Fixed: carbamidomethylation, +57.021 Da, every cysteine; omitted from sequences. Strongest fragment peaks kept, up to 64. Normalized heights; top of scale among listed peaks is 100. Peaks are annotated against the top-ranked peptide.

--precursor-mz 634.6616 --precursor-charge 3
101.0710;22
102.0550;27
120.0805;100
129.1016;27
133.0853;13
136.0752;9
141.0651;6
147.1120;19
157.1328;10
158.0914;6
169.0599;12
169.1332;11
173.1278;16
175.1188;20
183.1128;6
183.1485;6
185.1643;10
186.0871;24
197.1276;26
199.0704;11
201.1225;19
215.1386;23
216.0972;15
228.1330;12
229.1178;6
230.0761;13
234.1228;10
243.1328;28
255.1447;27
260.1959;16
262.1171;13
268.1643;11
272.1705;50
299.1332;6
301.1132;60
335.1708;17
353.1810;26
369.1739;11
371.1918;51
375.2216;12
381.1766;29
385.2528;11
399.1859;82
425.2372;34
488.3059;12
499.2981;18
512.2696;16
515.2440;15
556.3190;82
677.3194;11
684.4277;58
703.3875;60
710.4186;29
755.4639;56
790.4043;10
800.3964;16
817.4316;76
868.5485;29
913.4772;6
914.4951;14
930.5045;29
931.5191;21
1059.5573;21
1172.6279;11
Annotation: 101.0710 -> imm(Q) | 102.0550 -> imm(E) | 120.0805 -> imm(F) | 158.0914 -> a(2) | 169.0599 -> b(2)-17 | 175.1188 -> y(1) | 186.0871 -> b(2) | 197.1276 -> IT-18 internal | 201.1225 -> DI-28 internal | 215.1386 -> IT internal | 216.0972 -> SQ internal | 228.1330 -> IN internal | 229.1178 -> DI internal | 230.0761 -> ND internal | 234.1228 -> NF-28 internal | 243.1328 -> LE internal | 255.1447 -> y(2)-17 | 262.1171 -> NF internal | 272.1705 -> y(2) | 301.1132 -> b(3) | 353.1810 -> QLE-18 internal | 371.1918 -> QLE internal | 385.2528 -> y(3) | 499.2981 -> y(4) | 515.2440 -> b(5) | 556.3190 -> y(5) | 703.3875 -> y(6) | 800.3964 -> y(7)-17 | 817.4316 -> y(7) | 1059.5573 -> y(9)
Candidate peptides:
1. ANDITSQLEINFGNLPR	high, 99%
Mods: none; Calculated mass: 1900.9643 Da; Intensity explained: 57%; Bonds covered: 11 of 16; Protein: Intracellular hyaluronan-binding protein 4 (HABP4, Q5JVS0); Location: 350-366; Taxon: Homo sapiens; Order not shown by the fragments: A1-N2, I4-T5, S6-L8, E9-I10

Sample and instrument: The sample analysed here came from Homo sapiens. Dissociation method: HCD.